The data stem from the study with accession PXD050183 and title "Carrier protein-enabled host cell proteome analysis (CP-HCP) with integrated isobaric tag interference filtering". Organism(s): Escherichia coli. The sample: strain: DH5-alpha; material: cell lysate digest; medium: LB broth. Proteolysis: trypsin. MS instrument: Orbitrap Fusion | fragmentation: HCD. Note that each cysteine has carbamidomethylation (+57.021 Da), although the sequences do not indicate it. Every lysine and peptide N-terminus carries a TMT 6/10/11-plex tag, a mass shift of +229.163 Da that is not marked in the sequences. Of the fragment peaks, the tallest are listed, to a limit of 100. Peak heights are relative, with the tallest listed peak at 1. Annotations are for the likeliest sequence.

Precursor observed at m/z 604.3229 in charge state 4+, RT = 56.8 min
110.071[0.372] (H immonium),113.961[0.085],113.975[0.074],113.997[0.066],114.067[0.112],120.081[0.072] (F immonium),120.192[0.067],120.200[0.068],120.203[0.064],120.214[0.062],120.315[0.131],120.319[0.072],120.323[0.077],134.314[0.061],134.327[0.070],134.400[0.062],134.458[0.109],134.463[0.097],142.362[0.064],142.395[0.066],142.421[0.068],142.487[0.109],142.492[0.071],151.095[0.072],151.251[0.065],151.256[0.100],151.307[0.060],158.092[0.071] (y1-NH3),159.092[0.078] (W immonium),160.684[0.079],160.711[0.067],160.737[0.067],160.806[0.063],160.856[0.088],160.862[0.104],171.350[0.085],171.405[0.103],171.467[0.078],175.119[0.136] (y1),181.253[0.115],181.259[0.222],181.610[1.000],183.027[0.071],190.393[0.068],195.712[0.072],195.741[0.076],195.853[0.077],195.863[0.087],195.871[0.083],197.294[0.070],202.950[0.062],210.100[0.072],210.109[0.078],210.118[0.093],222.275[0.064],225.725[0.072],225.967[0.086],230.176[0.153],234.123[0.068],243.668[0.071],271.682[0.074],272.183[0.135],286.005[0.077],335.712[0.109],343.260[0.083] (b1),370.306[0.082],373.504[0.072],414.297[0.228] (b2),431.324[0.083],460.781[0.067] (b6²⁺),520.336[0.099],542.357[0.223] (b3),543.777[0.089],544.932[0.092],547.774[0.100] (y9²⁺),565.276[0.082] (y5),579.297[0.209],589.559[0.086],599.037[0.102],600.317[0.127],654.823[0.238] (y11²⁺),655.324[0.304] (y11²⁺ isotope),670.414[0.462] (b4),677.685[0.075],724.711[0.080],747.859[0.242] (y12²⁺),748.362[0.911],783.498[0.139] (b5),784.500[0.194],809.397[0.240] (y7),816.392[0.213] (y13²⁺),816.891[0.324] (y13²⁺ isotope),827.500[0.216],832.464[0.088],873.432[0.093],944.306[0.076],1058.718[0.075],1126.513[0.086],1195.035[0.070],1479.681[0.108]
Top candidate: IAQQLHWVDREPFTGTMR (very strong)
PTMs: only the fixed ones
Calculated mass: 2413.2528 Da
Precursor mass error: +4.0 ppm
Explained intensity: 29%
Bond coverage: 11 of 17
From protein: tRNA-specific 2-thiouridylase MnmA (mnmA, Q8X735)
Protein's organism: Escherichia coli
Precursor neutral mass: 2413.262 Da
Peptide ends: one end was not made by the enzyme
Order not fixed by the main ion series: V8-D9, R10-E11, P12-F13, T14-M17